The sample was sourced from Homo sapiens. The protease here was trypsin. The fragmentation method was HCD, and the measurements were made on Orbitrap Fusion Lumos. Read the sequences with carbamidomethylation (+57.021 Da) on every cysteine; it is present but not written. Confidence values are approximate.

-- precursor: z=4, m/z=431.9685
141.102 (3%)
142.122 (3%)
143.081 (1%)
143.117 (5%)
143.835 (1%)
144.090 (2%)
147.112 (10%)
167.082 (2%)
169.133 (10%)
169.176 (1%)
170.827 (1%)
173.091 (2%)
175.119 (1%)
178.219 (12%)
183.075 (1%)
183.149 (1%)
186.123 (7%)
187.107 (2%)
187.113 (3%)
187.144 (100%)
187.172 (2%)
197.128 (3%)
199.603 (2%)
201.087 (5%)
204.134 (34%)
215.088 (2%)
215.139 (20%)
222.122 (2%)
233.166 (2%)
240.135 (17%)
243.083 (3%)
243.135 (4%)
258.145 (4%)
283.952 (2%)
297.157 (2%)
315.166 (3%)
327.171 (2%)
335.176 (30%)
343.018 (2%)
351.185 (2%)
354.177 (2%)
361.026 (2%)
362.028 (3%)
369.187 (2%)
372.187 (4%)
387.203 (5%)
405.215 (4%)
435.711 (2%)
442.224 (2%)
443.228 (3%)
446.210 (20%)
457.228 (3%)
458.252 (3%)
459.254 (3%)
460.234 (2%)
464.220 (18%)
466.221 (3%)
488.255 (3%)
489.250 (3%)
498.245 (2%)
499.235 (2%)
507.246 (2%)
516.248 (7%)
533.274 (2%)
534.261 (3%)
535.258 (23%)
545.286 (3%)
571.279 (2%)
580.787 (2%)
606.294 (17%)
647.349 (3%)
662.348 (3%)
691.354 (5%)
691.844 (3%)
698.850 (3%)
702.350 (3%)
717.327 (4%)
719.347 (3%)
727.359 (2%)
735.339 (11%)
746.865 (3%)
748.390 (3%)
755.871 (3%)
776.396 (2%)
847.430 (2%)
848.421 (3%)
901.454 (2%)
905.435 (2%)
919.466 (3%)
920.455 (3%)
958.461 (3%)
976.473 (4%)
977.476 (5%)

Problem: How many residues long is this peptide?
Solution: Residues: 14.

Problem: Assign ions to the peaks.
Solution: 147.11 y1, 204.13 y2, 335.18 y3, 464.22 y4, 535.26 y5, 606.29 y6, 735.34 y7, 977.48 y8, 691.35 y11(2+), 755.87 y12(2+), 215.14 b2, 748.39 b6, 186.12 y2-18, 187.11 y2-17, 446.21 y4-18, 717.33 y7-18, 746.87 y12-18(2+), 197.13 b2-18, 187.14 a2, 143.08 AA internal, 173.09 EA-28 internal, 201.09 EA internal, 240.14 EK-18 internal, 243.14 IE internal, 258.15 EK internal, 354.18 EK[GG]-18 internal, 372.19 EK[GG] internal, 387.20 EKF-18 internal, 405.22 EKF internal, 443.23 K[GG]EA internal, 534.26 EKFE internal, 647.35 KFEK[GG] internal

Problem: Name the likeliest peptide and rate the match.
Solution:
  TIEKFEK[GG]EAAEMGK - 0.98

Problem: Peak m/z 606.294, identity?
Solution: The ion at m/z 606.294 is y6, corresponding to the last 6 residues (AAEMGK), charge 1+.